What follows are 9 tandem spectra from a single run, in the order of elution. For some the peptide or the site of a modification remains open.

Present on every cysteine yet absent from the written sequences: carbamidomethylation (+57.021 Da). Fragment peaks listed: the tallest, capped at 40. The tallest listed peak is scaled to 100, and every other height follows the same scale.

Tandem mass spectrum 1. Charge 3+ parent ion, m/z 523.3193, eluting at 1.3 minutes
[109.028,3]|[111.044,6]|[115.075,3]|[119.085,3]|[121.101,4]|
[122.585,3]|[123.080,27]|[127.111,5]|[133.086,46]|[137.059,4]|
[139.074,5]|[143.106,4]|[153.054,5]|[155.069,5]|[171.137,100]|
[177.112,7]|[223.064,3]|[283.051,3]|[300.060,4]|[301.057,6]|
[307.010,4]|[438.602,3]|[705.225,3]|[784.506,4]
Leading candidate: unidentified

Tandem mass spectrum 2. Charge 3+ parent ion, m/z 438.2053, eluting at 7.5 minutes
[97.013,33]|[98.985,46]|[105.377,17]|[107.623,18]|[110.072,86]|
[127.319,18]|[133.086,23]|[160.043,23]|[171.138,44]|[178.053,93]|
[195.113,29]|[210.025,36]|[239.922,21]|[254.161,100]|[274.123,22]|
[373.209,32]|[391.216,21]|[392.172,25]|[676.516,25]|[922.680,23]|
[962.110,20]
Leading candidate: RPHCQELCGR, 90%
Modifications: only the fixed ones
Peak assignments:
b2	254.161
imm(H)	110.072
b3-H2O	373.209
y3	392.172
b3	391.216

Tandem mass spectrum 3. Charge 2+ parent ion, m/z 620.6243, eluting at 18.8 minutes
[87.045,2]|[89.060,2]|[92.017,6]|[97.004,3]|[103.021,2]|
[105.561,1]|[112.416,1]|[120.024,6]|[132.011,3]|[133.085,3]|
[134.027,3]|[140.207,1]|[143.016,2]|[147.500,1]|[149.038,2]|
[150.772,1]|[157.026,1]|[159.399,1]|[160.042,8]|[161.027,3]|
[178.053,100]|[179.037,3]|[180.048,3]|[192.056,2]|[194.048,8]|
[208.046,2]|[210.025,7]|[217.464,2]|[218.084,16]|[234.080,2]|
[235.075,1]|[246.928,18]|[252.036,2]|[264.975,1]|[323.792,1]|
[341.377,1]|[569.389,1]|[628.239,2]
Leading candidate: no reliable match

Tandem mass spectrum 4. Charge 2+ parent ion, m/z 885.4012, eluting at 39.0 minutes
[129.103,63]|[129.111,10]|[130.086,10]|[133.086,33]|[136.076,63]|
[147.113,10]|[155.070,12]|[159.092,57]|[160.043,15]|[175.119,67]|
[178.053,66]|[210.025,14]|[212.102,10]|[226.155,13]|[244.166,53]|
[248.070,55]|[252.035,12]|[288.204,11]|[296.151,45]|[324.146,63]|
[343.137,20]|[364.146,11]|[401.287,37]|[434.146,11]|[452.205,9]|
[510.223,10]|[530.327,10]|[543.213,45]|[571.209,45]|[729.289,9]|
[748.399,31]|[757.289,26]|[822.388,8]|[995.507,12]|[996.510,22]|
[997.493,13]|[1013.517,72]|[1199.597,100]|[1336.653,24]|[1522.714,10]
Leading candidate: SCWHWQHSMEILR, 99%
Modifications: only the fixed ones
Peak assignments:
y9	1199.597
y8	1013.517
y1	175.119
internal WH	324.146
imm(W)	159.092
b2	248.070
internal WH-CO	296.151
b4	571.209
a4	543.213
y3	401.287
y6	748.399
b5	757.289
y10	1336.653
y8-NH3	996.510
y8-H2O	995.507
y2	288.204
b3	434.146
internal WHW	510.223
y4	530.327
y11	1522.714
a5	729.289
internal HWQ	452.205

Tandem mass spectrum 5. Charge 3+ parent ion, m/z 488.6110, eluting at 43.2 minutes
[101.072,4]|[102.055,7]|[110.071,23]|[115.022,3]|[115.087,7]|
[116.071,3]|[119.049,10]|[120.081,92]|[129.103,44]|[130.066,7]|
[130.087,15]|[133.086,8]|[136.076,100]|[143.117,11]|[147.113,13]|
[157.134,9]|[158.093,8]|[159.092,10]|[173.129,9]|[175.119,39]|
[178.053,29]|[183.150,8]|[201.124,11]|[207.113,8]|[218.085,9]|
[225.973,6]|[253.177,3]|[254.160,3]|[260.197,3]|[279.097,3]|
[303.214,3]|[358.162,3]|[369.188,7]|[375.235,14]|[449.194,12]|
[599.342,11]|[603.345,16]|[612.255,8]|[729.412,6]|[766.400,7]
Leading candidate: KIEEVVYDLSIR, 90%
Modifications: none
Peak assignments:
imm(Y)	136.076
y1	175.119
y5	603.345
y3	375.235
b5	599.342
y1-NH3	158.093
y6	766.400
imm(E)	102.055
internal EEV	358.162

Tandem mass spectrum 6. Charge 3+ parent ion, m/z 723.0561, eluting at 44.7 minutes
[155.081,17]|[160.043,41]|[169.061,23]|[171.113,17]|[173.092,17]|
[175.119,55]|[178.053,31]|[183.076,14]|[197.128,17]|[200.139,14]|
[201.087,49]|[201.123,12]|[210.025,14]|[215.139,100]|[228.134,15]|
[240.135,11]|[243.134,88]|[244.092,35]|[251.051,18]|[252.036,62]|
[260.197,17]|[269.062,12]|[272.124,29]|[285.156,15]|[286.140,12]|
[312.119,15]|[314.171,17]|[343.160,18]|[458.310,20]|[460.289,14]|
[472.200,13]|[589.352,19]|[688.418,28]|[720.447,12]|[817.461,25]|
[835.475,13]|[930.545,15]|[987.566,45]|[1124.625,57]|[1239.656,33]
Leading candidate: no reliable match

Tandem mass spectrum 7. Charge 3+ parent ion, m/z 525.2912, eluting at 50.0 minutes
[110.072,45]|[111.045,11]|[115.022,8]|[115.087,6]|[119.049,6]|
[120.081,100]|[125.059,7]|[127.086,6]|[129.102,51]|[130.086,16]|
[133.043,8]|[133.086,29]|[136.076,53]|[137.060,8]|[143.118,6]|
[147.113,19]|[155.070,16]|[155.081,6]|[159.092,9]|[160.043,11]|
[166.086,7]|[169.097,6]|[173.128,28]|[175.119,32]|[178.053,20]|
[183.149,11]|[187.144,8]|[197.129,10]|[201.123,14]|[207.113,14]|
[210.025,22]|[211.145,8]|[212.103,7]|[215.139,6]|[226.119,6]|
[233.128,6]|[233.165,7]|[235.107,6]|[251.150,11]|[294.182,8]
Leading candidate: KKNPNELVEDLFK, 90%
Modifications: none
Peak assignments:
imm(F)	120.081
b2++	129.102
y1	147.113
y1-NH3	130.086
y2	294.182

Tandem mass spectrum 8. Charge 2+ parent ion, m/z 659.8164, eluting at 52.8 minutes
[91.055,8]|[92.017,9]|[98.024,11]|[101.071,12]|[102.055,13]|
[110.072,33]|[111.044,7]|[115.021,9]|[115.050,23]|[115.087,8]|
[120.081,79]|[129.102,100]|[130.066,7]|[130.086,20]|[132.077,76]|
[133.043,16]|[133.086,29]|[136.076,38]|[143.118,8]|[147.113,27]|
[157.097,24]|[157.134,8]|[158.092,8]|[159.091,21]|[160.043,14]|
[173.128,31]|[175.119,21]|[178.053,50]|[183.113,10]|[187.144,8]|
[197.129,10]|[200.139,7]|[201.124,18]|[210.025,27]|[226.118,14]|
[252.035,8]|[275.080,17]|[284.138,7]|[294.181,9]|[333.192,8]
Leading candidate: NCPWTVDLWK, 90%
Modifications: only the fixed ones
Peak assignments:
y1-H2O	129.102
y1	147.113
imm(W)	159.091
y1-NH3	130.086
b2	275.080
imm(C(cam))	133.043
y2	333.192

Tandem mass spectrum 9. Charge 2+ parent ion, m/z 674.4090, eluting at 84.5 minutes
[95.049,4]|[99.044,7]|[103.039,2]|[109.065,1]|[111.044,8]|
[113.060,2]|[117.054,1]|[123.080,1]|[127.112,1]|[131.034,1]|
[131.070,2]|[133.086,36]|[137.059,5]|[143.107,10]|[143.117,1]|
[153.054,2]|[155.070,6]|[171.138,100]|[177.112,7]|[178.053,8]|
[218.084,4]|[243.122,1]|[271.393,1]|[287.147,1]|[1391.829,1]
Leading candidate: unidentified

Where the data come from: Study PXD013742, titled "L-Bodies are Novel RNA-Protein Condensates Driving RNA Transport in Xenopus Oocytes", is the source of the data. Sample from Xenopus laevis. The study isolates L-bodies, RNA-protein condensates involved in RNA localization in Xenopus oocytes, and characterizes their proteome. Cross-linked stage II oocyte lysate was separated by size-exclusion chromatography, and void-volume fraction pools were immunoprecipitated with antibodies against an hnRNP protein or Staufen, or with control IgG, for LC-MS/MS. Experimental condition: material: oocyte lysate, cross-linked, size-exclusion void-volume fractions; time: stage II oocyte. Enzyme: trypsin. These spectra were measured on Q Exactive.